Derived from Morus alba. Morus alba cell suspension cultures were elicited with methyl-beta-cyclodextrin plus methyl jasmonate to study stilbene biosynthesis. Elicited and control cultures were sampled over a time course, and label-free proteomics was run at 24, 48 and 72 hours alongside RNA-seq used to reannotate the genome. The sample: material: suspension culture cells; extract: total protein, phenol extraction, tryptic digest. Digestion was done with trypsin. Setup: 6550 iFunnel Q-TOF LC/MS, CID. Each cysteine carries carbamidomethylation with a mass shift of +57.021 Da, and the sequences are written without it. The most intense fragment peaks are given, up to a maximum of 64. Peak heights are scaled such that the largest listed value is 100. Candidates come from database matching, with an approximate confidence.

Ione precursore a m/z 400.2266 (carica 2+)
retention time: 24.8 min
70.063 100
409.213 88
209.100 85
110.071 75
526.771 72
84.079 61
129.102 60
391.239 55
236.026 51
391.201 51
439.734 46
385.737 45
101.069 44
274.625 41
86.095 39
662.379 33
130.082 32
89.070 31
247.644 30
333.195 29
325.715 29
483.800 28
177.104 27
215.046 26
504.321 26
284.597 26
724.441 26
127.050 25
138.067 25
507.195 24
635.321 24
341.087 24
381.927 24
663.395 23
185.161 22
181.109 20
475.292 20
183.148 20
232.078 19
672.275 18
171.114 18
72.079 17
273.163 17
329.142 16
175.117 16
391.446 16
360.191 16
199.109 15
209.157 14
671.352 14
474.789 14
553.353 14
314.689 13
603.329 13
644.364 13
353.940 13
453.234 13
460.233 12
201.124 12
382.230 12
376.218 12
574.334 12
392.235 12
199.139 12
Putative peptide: HASIPFK (98%)
PTMs: none
Chemical formula: C38H58N10O9
Calculated monoisotopic mass: 798.4388 Da
Intensity explained: 36%
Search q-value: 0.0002
Observed mass: 798.439 Da
Matched peaks:
immonium P 70.063
immonium K-17 84.079
immonium L/I 86.095
immonium H 110.071
y1-18 129.102
y1-17 130.082
a2 181.109
b2 209.100
b4-18 391.201
b4 409.213
b6-18 635.321
y6-18 644.364
y6 662.379